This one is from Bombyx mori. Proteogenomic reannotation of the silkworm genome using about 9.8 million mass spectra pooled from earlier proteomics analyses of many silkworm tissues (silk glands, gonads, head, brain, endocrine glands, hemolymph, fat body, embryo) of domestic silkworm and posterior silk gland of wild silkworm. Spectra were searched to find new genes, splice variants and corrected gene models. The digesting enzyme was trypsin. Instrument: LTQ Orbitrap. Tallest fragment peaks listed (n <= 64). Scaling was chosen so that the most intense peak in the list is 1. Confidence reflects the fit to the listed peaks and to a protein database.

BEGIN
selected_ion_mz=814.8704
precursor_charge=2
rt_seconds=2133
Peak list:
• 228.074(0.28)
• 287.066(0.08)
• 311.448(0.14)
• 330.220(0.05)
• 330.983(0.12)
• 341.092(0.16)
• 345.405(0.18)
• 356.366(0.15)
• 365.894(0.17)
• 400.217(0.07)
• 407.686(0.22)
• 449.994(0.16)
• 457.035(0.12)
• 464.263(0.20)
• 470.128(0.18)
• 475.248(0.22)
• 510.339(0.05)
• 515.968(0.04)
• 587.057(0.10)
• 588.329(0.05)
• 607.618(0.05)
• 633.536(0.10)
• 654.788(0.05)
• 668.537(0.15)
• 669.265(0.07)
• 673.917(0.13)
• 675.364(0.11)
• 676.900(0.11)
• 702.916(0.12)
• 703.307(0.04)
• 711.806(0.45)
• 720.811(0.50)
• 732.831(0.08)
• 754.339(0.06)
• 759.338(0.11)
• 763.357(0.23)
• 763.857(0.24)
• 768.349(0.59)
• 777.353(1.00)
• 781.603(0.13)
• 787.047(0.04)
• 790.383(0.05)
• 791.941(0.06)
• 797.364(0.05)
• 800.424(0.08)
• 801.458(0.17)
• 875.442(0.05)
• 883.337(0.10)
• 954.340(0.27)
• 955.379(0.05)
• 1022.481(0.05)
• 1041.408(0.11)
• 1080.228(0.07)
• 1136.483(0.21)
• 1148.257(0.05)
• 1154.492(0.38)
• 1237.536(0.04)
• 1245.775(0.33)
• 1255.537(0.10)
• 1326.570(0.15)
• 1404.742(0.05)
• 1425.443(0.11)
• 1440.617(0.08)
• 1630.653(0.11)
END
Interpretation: DLDHSDAEASITAGGIG
Probability correct: 0.99
Modified residues: none | Intensity explained: 43% | Cleavages seen: 9 of 16 | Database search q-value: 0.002 | Protein match: Salivary secreted peptide (100500745, C1PIJ1) | Position in protein: 70-86 | Protein's organism: Bombyx mori
Fragment matches: 475.25 y6, 588.33 y7, 675.36 y8, 875.44 y10, 883.34 b8, 1041.41 b10, 1154.49 b11, 1255.54 b12, 1326.57 b13, 1440.62 b15, 720.81 b15++, 777.35 b16++, 1136.48 b11-H2O, 1237.54 b12-H2O, 654.79 b13-H2O++, 711.81 b15-H2O++, 768.35 b16-H2O++